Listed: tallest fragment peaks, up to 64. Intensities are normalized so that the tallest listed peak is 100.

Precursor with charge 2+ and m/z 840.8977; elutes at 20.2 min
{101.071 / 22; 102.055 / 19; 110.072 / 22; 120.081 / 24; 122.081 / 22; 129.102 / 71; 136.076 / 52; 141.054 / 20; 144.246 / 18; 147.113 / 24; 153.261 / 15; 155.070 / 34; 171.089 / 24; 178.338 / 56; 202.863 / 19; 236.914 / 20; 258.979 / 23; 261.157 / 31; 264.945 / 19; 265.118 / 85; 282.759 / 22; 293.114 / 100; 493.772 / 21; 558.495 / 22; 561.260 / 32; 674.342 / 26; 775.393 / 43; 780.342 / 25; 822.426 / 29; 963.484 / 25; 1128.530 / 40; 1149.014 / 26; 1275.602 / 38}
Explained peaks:
- y1, 147.113
- y2, 261.157
- y5, 561.260
- y6, 674.342
- y7, 775.393
- y10, 1128.530
- y11, 1275.602
- b2, 293.114
- y1-H2O, 129.102
- a1, 102.055
- a2, 265.118
- immonium H, 110.072
- immonium F, 120.081
- immonium Y, 136.076
Top hit: EYLFDTHTLGNENK (confidence 0.99)
Modifications: none
Chemical formula: C74H109N19O26
Calculated monoisotopic mass: 1679.7791 Da
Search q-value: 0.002
Organism: Homo sapiens
Measured neutral mass: 1679.781 Da
Cleavage: one end was not made by the enzyme

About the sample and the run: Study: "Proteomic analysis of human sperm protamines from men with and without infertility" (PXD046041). The biological source of the sample is Homo sapiens. Proteolysis was carried out with trypsin. Source instrument: Orbitrap Fusion Lumos.